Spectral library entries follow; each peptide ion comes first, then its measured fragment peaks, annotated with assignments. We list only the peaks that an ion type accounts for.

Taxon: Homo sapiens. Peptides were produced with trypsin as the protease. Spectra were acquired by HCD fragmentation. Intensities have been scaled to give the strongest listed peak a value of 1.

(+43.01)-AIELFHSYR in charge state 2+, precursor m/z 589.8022
-----
120.080	0.08 "F immonium",
136.076	0.13 "Y immonium",
175.119	0.41 "y1",
200.139	0.12 "a2",
215.139	0.25 "int. IE-CO",
225.098	0.09 "int. HS",
228.134	0.63 "b2",
243.134	0.39 "int. IE",
281.640	0.21 "y4++",
285.134	0.14 "int. FH",
338.182	0.17 "y2",
355.175	0.15 "y5++",
357.177	0.46 "b3",
398.219	0.06 "int. LFH",
411.715	0.09 "y6++",
425.214	0.52 "y3",
467.232	0.14 "y7-H2O++",
470.262	0.06 "b4",
476.239	0.08 "y7++",
545.244	0.11 "y4-NH3",
562.273	0.76 "y4",
709.341	1.00 "y5",
822.425	0.86 "y6",
933.454	0.15 "y7-H2O",
951.467	0.95 "y7",
1064.549	0.13 "y8"
-----
Posterior probability: 0.99